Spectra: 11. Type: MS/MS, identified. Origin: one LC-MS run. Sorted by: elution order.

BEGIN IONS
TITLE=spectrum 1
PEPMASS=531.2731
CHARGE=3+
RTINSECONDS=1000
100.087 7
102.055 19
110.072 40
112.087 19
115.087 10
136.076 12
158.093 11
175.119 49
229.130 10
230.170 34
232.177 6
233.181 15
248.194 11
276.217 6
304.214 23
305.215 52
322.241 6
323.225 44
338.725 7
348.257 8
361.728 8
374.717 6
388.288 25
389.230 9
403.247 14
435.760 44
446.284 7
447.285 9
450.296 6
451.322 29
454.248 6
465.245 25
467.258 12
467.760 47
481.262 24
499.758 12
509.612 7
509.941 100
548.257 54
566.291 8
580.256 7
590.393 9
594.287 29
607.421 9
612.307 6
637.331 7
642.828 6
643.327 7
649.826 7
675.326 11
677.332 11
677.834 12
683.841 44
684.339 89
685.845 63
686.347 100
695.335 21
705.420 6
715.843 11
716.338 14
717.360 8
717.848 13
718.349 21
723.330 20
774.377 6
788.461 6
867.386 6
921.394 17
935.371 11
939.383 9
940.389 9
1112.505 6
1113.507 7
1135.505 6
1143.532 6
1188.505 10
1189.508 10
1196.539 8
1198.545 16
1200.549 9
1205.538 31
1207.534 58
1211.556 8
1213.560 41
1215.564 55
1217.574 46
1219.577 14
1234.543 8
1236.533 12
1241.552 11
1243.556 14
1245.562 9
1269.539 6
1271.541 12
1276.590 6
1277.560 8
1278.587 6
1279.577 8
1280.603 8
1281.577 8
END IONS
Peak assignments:
m/z 451.32: y1+
m/z 607.42: y2+
m/z 304.21: y2++
m/z 361.73: y3++
m/z 465.25: b1+
m/z 594.29: b2+
m/z 723.33: b3+
m/z 590.39: y2-NH3+
m/z 705.42: y3-NH3+
m/z 921.39: b5-CH4SO+
m/z 566.29: a2+
m/z 695.34: a3+
m/z 509.94: parent-CH4SO+++
m/z 102.06: immonium E
m/z 112.09: immonium R-NH3
m/z 305.22: cleaved tag
Hits:
1) [TMTpro]-C[Carbamidomethyl]EEM[Oxidation]DRK[TMTpro] (prob. 90%)
Error: -1.0 ppm

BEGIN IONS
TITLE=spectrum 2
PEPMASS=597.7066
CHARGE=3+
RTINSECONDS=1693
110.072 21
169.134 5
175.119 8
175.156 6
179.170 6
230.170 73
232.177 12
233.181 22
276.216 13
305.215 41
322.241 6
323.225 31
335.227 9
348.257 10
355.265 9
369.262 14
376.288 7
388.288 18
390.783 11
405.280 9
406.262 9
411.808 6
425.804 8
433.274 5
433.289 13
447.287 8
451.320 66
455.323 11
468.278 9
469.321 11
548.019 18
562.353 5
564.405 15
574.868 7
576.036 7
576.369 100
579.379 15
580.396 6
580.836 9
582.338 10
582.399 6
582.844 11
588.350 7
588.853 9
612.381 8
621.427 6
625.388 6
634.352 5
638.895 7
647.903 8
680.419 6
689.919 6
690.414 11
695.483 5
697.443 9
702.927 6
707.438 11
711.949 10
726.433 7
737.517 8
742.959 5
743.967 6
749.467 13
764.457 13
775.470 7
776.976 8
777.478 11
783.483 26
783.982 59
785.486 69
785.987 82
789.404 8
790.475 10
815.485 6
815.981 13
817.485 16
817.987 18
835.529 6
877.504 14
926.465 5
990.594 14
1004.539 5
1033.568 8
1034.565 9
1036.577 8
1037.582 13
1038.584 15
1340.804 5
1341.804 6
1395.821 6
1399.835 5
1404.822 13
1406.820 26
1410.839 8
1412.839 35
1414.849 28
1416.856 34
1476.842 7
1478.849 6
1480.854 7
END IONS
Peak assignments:
m/z 451.32: y1+
m/z 579.38: y2+
m/z 707.44: y3+
m/z 737.52: b1+
m/z 369.26: b1++
m/z 425.80: b2++
m/z 469.32: b3++
m/z 562.35: y2-NH3+
m/z 690.41: y3-NH3+
m/z 790.48: y4-CH4SO+
m/z 877.50: y5-CH4SO+
m/z 990.59: y6-CH4SO+
m/z 1036.58: y6-H2O+
m/z 576.37: parent-CH4SO+++
m/z 305.22: cleaved tag
Hits:
1) [TMTpro]-K[TMTpro]LSM[Oxidation]QQK[TMTpro] (prob. 90%)
Error: +4.1 ppm

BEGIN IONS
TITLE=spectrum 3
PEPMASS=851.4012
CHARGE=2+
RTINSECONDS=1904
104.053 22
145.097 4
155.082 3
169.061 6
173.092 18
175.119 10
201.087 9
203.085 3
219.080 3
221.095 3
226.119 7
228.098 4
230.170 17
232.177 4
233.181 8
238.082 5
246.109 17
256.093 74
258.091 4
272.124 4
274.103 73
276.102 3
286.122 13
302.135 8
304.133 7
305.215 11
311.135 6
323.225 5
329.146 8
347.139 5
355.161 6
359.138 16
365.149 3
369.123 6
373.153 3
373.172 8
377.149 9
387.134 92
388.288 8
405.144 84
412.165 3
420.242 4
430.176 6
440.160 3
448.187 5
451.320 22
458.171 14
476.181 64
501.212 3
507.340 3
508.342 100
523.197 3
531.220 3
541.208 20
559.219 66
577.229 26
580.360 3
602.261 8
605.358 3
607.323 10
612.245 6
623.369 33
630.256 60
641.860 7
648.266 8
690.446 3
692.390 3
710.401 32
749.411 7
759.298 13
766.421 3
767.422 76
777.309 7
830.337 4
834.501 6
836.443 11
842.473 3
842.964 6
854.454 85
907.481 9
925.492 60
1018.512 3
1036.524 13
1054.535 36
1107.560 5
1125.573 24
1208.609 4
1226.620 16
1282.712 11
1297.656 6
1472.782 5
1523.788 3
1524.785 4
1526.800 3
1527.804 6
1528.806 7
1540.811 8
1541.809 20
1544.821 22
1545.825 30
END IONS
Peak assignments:
m/z 451.32: y1+
m/z 508.34: y2+
m/z 623.37: y3+
m/z 710.40: y4+
m/z 767.42: y5+
m/z 854.45: y6+
m/z 925.49: y7+
m/z 1054.54: y8+
m/z 1125.57: y9+
m/z 1226.62: y10+
m/z 1297.66: y11+
m/z 274.10: b3+
m/z 405.14: b4+
m/z 476.18: b5+
m/z 577.23: b6+
m/z 648.27: b7+
m/z 777.31: b8+
m/z 605.36: y3-H2O+
m/z 692.39: y4-H2O+
m/z 749.41: y5-H2O+
m/z 836.44: y6-H2O+
m/z 907.48: y7-H2O+
m/z 1036.52: y8-H2O+
m/z 1107.56: y9-H2O+
m/z 1208.61: y10-H2O+
m/z 169.06: b2-H2O+
m/z 256.09: b3-H2O+
m/z 387.13: b4-H2O+
m/z 458.17: b5-H2O+
m/z 559.22: b6-H2O+
m/z 630.26: b7-H2O+
m/z 759.30: b8-H2O+
m/z 830.34: b9-H2O+
m/z 246.11: a3+
m/z 377.15: a4+
m/z 448.19: a5+
m/z 145.10: AT-CO internal
m/z 155.08: AT-H2O internal
m/z 173.09: AT internal
m/z 201.09: AE internal
m/z 203.09: MA internal
m/z 219.08: SM internal
m/z 258.09: GSM-H2O internal
m/z 272.12: AEA internal
m/z 276.10: GSM internal
m/z 286.12: MAT-H2O internal
m/z 302.14: TAE internal
m/z 304.13: MAT internal
m/z 347.14: GSMA internal
m/z 373.17: ATAE internal
m/z 104.05: immonium M
m/z 305.22: cleaved tag
Hits:
1) [Acetyl]-SGSMATAEASGSDGK[TMTpro] (prob. 99%)
Error: +1.8 ppm

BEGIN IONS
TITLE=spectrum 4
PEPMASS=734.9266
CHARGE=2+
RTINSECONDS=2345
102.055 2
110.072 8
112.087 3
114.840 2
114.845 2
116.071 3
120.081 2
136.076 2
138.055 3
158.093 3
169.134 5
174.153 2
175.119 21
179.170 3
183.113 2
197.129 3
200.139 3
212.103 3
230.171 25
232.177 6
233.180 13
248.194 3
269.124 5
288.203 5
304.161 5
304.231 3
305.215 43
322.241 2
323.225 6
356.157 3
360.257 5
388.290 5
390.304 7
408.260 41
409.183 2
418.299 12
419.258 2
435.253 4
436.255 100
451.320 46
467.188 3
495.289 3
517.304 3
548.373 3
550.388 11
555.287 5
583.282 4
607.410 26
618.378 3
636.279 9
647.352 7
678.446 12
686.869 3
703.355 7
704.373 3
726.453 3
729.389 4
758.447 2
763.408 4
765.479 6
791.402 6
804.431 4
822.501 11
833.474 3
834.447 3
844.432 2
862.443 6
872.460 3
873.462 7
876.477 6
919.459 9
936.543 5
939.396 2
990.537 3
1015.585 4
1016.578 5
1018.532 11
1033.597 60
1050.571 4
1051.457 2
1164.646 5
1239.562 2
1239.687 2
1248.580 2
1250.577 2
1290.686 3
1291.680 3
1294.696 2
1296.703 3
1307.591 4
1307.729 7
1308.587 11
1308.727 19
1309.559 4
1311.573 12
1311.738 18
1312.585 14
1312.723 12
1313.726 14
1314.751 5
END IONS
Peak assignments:
m/z 451.32: y1+
m/z 550.39: y2+
m/z 607.41: y3+
m/z 678.45: y4+
m/z 765.48: y5+
m/z 822.50: y6+
m/z 936.54: y7+
m/z 1033.60: y8+
m/z 517.30: y8++
m/z 436.26: b1+
m/z 647.35: b3+
m/z 704.37: b4+
m/z 791.40: b5+
m/z 862.44: b6+
m/z 919.46: b7+
m/z 1018.53: b8+
m/z 1015.59: y8-H2O+
m/z 1016.58: y8-NH3+
m/z 844.43: b6-H2O+
m/z 408.26: a1+
m/z 763.41: a5+
m/z 834.45: a6+
m/z 990.54: a8+
m/z 212.10: PN internal
m/z 269.12: PNG internal
m/z 356.16: PNGS internal
m/z 305.22: cleaved tag
Hits:
1) [TMTpro]-MPNGSAGVK[TMTpro] (prob. 99%)
Error: +1.5 ppm

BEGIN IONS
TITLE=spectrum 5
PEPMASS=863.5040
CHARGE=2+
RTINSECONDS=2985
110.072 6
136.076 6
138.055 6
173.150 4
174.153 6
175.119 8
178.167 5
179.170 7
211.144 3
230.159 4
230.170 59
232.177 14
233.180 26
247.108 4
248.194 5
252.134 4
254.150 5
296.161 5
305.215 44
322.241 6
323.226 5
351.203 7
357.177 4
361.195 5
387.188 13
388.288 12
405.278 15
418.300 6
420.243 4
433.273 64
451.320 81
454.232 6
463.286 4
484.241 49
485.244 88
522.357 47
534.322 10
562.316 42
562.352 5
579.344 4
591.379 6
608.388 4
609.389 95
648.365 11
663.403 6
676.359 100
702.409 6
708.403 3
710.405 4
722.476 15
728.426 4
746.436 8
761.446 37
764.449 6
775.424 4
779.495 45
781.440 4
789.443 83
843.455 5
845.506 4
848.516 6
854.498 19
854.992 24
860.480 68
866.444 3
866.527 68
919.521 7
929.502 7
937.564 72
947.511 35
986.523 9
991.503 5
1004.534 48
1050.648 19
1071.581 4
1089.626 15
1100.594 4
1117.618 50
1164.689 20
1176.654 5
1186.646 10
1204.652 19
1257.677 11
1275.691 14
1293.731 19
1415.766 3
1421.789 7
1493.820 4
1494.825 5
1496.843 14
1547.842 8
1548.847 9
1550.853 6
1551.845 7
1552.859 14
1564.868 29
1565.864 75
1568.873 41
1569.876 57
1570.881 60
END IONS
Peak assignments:
m/z 451.32: y1+
m/z 522.36: y2+
m/z 609.39: y3+
m/z 722.48: y4+
m/z 779.50: y5+
m/z 866.53: y6+
m/z 937.56: y7+
m/z 1050.65: y8+
m/z 1164.69: y9+
m/z 1293.73: y10+
m/z 433.27: b1+
m/z 562.32: b2+
m/z 676.36: b3+
m/z 789.44: b4+
m/z 860.48: b5+
m/z 947.51: b6+
m/z 1004.53: b7+
m/z 1117.62: b8+
m/z 1204.65: b9+
m/z 1275.69: b10+
m/z 591.38: y3-H2O+
m/z 848.52: y6-H2O+
m/z 843.46: b5-NH3+
m/z 929.50: b6-H2O+
m/z 986.52: b7-H2O+
m/z 1100.59: b8-NH3+
m/z 1186.65: b9-H2O+
m/z 1257.68: b10-H2O+
m/z 405.28: a1+
m/z 534.32: a2+
m/z 648.37: a3+
m/z 761.45: a4+
m/z 919.52: a6+
m/z 1089.63: a8+
m/z 1176.65: a9+
m/z 854.50: parent-H2O++
m/z 854.99: parent-NH3++
m/z 357.18: ENI internal
m/z 305.22: cleaved tag
Hits:
1) [TMTpro]-QENIASGISAK[TMTpro] (prob. 99%)
Error: +1.0 ppm

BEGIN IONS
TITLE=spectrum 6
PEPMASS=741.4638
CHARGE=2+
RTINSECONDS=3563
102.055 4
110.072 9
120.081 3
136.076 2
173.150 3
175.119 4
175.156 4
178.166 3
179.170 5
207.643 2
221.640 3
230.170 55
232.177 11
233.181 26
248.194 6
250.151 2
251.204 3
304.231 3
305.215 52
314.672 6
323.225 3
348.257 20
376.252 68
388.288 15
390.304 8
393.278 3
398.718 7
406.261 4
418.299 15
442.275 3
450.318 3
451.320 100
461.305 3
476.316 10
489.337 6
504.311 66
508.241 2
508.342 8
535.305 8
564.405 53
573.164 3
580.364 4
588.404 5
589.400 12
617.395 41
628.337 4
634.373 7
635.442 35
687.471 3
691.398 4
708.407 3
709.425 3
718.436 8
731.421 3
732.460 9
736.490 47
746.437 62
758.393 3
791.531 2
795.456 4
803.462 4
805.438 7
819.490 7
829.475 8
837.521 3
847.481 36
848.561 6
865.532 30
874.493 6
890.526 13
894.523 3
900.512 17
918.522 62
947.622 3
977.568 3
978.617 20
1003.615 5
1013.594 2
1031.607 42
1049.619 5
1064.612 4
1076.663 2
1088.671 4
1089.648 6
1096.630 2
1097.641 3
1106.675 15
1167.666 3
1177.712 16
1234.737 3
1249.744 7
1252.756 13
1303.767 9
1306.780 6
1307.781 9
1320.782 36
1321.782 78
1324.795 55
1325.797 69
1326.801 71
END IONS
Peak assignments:
m/z 451.32: y1+
m/z 564.41: y2+
m/z 635.44: y3+
m/z 736.49: y4+
m/z 865.53: y5+
m/z 978.62: y6+
m/z 1106.68: y7+
m/z 376.25: b1+
m/z 504.31: b2+
m/z 617.40: b3+
m/z 746.44: b4+
m/z 847.48: b5+
m/z 918.52: b6+
m/z 1031.61: b7+
m/z 1088.67: y7-H2O+
m/z 1089.65: y7-NH3+
m/z 829.48: b5-H2O+
m/z 900.51: b6-H2O+
m/z 1013.59: b7-H2O+
m/z 348.26: a1+
m/z 476.32: a2+
m/z 589.40: a3+
m/z 819.49: a5+
m/z 890.53: a6+
m/z 1003.62: a7+
m/z 732.46: parent-H2O++
m/z 102.06: immonium E
m/z 305.22: cleaved tag
Hits:
1) [TMTpro]-AQLETALK[TMTpro] (prob. 90%)
Error: +1.4 ppm
Apparently also in the isolation window: [TMTpro]-TEVGGGILK[TMTpro]/2 at m/z 741.46, with b2+ 535.31, b3+ 634.37, b4+ 691.40, y5+ 791.53, b6+ 805.44, y7+ 947.62, y8+ 1076.66

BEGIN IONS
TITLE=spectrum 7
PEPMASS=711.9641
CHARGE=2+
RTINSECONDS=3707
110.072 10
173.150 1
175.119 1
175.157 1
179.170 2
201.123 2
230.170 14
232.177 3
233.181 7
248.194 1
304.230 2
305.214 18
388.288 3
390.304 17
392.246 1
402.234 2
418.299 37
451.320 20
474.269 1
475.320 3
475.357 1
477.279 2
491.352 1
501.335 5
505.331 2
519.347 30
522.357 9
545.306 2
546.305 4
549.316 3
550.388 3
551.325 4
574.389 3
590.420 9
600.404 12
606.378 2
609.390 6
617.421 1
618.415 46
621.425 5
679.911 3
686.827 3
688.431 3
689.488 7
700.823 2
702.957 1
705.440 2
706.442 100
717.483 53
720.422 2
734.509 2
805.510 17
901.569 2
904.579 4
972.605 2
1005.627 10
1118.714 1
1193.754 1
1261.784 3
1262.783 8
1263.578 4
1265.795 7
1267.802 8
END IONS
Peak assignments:
m/z 451.32: y1+
m/z 522.36: y2+
m/z 609.39: y3+
m/z 706.44: y4+
m/z 805.51: y5+
m/z 904.58: y6+
m/z 1005.63: y7+
m/z 418.30: b1+
m/z 519.35: b2+
m/z 618.42: b3+
m/z 717.48: b4+
m/z 901.57: b6+
m/z 972.61: b7+
m/z 505.33: y2-NH3+
m/z 688.43: y4-H2O+
m/z 501.34: b2-H2O+
m/z 600.40: b3-H2O+
m/z 390.30: a1+
m/z 491.35: a2+
m/z 590.42: a3+
m/z 689.49: a4+
m/z 702.96: parent-H2O++
m/z 201.12: TV internal
m/z 305.21: cleaved tag
Hits:
1) [TMTpro]-ITVVPSAK[TMTpro] (prob. 99%)
Error: +2.4 ppm

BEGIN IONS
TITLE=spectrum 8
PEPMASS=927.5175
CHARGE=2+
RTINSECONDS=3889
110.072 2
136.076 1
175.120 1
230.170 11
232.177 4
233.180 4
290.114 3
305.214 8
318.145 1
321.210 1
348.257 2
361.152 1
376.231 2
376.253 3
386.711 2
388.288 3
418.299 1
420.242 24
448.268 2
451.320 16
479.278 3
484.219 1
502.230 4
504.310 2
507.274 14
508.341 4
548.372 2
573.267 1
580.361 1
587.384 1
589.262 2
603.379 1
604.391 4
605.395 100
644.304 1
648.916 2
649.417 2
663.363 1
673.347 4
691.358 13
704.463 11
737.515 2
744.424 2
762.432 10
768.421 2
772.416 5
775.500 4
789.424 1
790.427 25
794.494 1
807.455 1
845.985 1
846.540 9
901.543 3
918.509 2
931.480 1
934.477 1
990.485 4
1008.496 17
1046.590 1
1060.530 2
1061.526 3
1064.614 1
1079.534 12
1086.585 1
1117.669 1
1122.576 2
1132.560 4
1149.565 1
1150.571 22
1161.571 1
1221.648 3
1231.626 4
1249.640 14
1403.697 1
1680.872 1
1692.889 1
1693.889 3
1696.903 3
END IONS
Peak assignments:
m/z 451.32: y1+
m/z 580.36: y2+
m/z 794.49: y4+
m/z 1086.59: y6+
m/z 376.25: b1+
m/z 504.31: b2+
m/z 768.42: b4+
m/z 931.48: b5+
m/z 1060.53: b6+
m/z 1161.57: b7+
m/z 1403.70: b9+
m/z 348.26: a1+
m/z 918.51: parent-H2O++
m/z 136.08: immonium Y
m/z 305.21: cleaved tag
Hits:
1) [TMTpro]-AQTYYETLEK[TMTpro] (prob. 90%)
Error: +7.4 ppm

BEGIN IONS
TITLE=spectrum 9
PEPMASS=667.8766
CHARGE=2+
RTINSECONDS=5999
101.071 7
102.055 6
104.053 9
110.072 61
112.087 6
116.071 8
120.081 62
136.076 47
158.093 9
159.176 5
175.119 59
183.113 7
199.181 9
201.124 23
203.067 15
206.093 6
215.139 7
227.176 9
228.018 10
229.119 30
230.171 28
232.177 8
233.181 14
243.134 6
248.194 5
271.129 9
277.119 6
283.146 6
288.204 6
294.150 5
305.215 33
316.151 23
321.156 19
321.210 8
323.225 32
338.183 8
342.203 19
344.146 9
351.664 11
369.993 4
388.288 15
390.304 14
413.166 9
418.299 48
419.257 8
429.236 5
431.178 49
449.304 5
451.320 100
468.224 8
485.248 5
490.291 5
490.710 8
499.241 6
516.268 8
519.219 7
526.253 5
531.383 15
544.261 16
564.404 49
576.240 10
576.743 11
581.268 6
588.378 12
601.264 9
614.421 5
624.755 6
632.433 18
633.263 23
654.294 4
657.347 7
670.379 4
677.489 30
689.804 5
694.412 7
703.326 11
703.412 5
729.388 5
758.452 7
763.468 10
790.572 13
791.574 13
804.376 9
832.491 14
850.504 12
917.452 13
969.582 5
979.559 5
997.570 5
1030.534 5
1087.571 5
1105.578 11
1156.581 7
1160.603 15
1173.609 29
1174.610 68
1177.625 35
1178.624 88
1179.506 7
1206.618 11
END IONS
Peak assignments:
m/z 175.12: y1+
m/z 338.18: y2+
m/z 485.25: y3+
m/z 703.33: y5+
m/z 804.38: y6+
m/z 917.45: y7+
m/z 418.30: b1+
m/z 531.38: b2+
m/z 632.43: b3+
m/z 763.47: b4+
m/z 850.50: b5+
m/z 997.57: b6+
m/z 158.09: y1-NH3+
m/z 321.16: y2-NH3+
m/z 468.22: y3-NH3+
m/z 614.42: b3-H2O+
m/z 832.49: b5-H2O+
m/z 979.56: b6-H2O+
m/z 390.30: a1+
m/z 969.58: a6+
m/z 104.05: immonium M
m/z 112.09: immonium R-NH3
m/z 120.08: immonium F
m/z 136.08: immonium Y
m/z 305.22: cleaved tag
Hits:
1) [TMTpro]-LLTMSFYR (prob. 99%)
Error: -0.2 ppm

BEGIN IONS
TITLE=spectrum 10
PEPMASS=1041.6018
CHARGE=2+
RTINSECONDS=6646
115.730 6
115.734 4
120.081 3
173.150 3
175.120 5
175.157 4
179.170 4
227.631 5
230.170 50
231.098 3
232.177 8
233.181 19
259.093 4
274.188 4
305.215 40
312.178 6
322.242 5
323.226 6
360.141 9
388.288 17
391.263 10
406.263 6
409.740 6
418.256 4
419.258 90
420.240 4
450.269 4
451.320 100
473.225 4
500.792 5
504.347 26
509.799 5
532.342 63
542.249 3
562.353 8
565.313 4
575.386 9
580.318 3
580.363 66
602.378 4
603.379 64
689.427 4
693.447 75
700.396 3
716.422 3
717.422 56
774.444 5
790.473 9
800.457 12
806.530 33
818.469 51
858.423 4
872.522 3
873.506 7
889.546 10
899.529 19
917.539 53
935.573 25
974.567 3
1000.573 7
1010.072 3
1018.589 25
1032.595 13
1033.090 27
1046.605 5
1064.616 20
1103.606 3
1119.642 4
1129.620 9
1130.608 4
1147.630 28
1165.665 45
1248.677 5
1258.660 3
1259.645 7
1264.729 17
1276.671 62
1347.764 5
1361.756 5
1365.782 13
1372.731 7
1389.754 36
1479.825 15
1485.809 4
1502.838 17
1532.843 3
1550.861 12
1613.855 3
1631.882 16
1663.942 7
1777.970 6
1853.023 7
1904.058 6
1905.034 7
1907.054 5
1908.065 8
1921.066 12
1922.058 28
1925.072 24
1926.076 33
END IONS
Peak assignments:
m/z 451.32: y1+
m/z 580.36: y2+
m/z 693.45: y3+
m/z 806.53: y4+
m/z 935.57: y5+
m/z 1064.62: y6+
m/z 1165.67: y7+
m/z 1264.73: y8+
m/z 1365.78: y9+
m/z 1479.83: y10+
m/z 1550.86: y11+
m/z 1663.94: y12+
m/z 419.26: b1+
m/z 532.34: b2+
m/z 603.38: b3+
m/z 717.42: b4+
m/z 818.47: b5+
m/z 917.54: b6+
m/z 1018.59: b7+
m/z 1147.63: b8+
m/z 1276.67: b9+
m/z 1389.75: b10+
m/z 1502.84: b11+
m/z 1631.88: b12+
m/z 562.35: y2-H2O+
m/z 1046.61: y6-H2O+
m/z 1347.76: y9-H2O+
m/z 1532.84: y11-H2O+
m/z 700.40: b4-NH3+
m/z 800.46: b5-H2O+
m/z 899.53: b6-H2O+
m/z 1000.57: b7-H2O+
m/z 1129.62: b8-H2O+
m/z 1130.61: b8-NH3+
m/z 1258.66: b9-H2O+
m/z 1259.65: b9-NH3+
m/z 1372.73: b10-NH3+
m/z 1485.81: b11-NH3+
m/z 391.26: a1+
m/z 504.35: a2+
m/z 575.39: a3+
m/z 689.43: a4+
m/z 790.47: a5+
m/z 889.55: a6+
m/z 1248.68: a9+
m/z 1361.76: a10+
m/z 1032.60: parent-H2O++
m/z 1033.09: parent-NH3++
m/z 231.10: TE internal
m/z 259.09: EE internal
m/z 360.14: TEE internal
m/z 473.23: TEEI internal
m/z 305.22: cleaved tag
Hits:
1) [TMTpro]-NLANTVTEEILEK[TMTpro] (prob. 99%)
Error: +1.2 ppm

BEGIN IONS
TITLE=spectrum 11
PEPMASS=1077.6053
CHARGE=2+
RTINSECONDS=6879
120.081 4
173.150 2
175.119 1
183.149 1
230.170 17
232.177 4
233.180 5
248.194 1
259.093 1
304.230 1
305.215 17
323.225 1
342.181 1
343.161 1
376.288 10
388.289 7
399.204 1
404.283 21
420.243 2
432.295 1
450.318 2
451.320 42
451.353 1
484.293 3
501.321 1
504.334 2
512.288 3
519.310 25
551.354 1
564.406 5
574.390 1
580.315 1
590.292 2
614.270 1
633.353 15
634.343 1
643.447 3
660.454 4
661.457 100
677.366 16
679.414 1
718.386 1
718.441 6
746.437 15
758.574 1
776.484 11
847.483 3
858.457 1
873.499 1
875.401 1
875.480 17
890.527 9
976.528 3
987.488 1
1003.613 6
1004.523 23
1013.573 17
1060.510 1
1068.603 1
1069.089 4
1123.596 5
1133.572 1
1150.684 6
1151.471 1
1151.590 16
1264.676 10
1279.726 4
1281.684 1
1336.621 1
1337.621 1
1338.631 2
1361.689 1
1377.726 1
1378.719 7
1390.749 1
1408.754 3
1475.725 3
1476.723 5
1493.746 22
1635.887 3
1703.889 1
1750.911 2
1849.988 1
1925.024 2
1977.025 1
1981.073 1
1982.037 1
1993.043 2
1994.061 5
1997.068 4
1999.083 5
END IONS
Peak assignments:
m/z 451.32: y1+
m/z 564.41: y2+
m/z 661.46: y3+
m/z 776.48: y4+
m/z 890.53: y5+
m/z 1003.61: y6+
m/z 1150.68: y7+
m/z 1279.73: y8+
m/z 1408.75: y9+
m/z 1635.89: y11+
m/z 1750.91: y12+
m/z 404.28: b1+
m/z 519.31: b2+
m/z 633.35: b3+
m/z 746.44: b4+
m/z 875.48: b5+
m/z 1004.52: b6+
m/z 1151.59: b7+
m/z 1264.68: b8+
m/z 1378.72: b9+
m/z 1493.75: b10+
m/z 1703.89: b12+
m/z 643.45: y3-H2O+
m/z 873.50: y5-NH3+
m/z 1390.75: y9-H2O+
m/z 858.46: b5-NH3+
m/z 987.49: b6-NH3+
m/z 1133.57: b7-H2O+
m/z 1361.69: b9-NH3+
m/z 1475.73: b10-H2O+
m/z 1476.72: b10-NH3+
m/z 376.29: a1+
m/z 718.44: a4+
m/z 847.48: a5+
m/z 976.53: a6+
m/z 1123.60: a7+
m/z 1068.60: parent-H2O++
m/z 1069.09: parent-NH3++
m/z 259.09: EE internal
m/z 343.16: DNL internal
m/z 120.08: immonium F
m/z 305.22: cleaved tag
Hits:
1) [TMTpro]-VDNLEEFLNDPLK[TMTpro] (prob. 99%)
Error: +4.4 ppm

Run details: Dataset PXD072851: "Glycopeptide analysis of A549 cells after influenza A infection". The sample: organism: Homo sapiens; influenza A virus; strain: A549; material: cells; fraction: F14. The protease here was trypsin. Precursor fragmentation: HCD.